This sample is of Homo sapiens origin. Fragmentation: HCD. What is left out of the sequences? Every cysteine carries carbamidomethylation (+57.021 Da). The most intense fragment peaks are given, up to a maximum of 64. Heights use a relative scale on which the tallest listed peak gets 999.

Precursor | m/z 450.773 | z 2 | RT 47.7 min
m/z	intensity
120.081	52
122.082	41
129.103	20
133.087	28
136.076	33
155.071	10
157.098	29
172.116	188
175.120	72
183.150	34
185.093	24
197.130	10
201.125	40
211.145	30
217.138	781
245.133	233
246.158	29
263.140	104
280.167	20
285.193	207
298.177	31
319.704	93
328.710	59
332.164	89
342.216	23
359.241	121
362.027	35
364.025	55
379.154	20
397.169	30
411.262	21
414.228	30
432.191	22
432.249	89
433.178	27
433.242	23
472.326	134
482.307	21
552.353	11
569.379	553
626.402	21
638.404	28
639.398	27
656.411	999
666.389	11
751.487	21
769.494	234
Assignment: MLSPLLAR
Conf.: confident
Chemical formula: C40H73N11O10S
Backbone bonds with an ion: 7 of 7
From protein: Ectonucleoside triphosphate diphosphohydrolase 7 (ENTPD7, Q9NQZ7)
Observed mass: 899.531 Da
Identified fragments: 175.120: y1; 246.158: y2; 359.241: y3; 472.326: y4; 569.379: y5; 285.193: y5^2+; 656.411: y6; 328.710: y6^2+; 769.494: y7; 245.133: b2; 332.164: b3; 342.216: y3-NH3; 552.353: y5-NH3; 638.404: y6-H2O; 319.704: y6-H2O^2+; 751.487: y7-H2O; 217.138: a2; 157.098: internal SP-CO; 183.150: internal PL-CO; 185.093: internal SP; 201.125: internal LS; 211.145: internal PL; 280.167: internal LSP-H2O; 298.177: internal LSP; 411.262: internal LSPL